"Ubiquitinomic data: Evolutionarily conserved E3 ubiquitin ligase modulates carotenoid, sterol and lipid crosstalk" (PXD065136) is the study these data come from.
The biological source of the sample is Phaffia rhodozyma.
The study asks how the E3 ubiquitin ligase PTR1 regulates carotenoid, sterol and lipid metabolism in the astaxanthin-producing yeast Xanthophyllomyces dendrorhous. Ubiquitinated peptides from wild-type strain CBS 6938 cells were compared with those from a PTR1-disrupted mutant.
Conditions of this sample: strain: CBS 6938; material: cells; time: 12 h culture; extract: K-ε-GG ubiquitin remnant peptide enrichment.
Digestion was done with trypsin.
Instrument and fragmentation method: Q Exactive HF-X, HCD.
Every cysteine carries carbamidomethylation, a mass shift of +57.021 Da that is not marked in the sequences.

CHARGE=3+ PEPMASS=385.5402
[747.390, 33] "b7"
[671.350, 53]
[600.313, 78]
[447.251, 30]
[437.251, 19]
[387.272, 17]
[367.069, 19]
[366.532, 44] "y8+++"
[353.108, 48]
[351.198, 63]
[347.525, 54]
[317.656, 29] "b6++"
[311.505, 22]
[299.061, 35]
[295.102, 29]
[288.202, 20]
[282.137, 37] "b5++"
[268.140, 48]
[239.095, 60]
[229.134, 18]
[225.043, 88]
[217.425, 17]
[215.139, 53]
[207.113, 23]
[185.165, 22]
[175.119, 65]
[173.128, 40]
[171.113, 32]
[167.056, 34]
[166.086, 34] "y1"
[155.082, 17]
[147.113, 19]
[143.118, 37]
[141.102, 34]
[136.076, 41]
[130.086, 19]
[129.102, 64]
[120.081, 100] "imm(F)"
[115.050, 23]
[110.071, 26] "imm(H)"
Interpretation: GDRPHALK[GG]F (confidence 0.99)
Modified residues: a diglycine remnant of ubiquitin on K8; Formula: C51H79N17O14; Precursor mass error: -0.4 ppm; Intensity explained: 20%; Source protein: Histone acetyltransferase SAGA, TRRAP/TRA1 component, PI-3 kinase superfamily (A0A0F7SLU9); Residues: 3999-4007; Species: Phaffia rhodozyma; Observed mass: 1153.599 Da